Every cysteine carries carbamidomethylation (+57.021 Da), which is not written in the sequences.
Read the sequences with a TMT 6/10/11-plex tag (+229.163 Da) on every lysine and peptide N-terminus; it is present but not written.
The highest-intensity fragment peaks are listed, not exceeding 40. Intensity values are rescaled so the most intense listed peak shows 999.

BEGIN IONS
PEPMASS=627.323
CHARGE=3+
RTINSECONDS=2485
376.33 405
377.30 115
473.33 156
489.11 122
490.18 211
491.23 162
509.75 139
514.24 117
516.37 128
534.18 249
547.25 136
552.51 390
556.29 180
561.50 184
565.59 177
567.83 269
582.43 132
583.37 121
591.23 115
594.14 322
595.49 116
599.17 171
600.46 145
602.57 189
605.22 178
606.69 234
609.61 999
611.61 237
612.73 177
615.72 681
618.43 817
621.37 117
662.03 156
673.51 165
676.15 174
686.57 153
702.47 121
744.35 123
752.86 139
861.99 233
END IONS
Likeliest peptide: VLGYNQNGEWSEVR - 0.90
Elemental formula: C80[13C]4H127N22[15N]O26
Calculated mass: 1878.9427 Da
Intensity explained: 28%
Bonds covered: 5 of 13
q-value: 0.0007
Taxon: Homo sapiens
Stretches of unproven order: V1-Y4, Q6-N7, G8-E9, S11-R14
What each peak is:
y4	490.18
b7²⁺	509.75
y9²⁺	552.51
b9²⁺	602.57
y10²⁺	609.61
p-H2O³⁺	621.37
b4	662.03
y5	676.15
y7	861.99

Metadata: The specimen is from Homo sapiens. Recorded for this sample: material: cells (streptavidin-enriched proximity-labeled proteins); genotype: doxycycline-inducible AT1R-APEX overexpression; extract: biotin-streptavidin enrichment; method: TMT multiplexed labeling, Orbitrap. The proteins were cleaved with trypsin. Fragmentation by CID. Fragment tolerance: 0.5 m/z.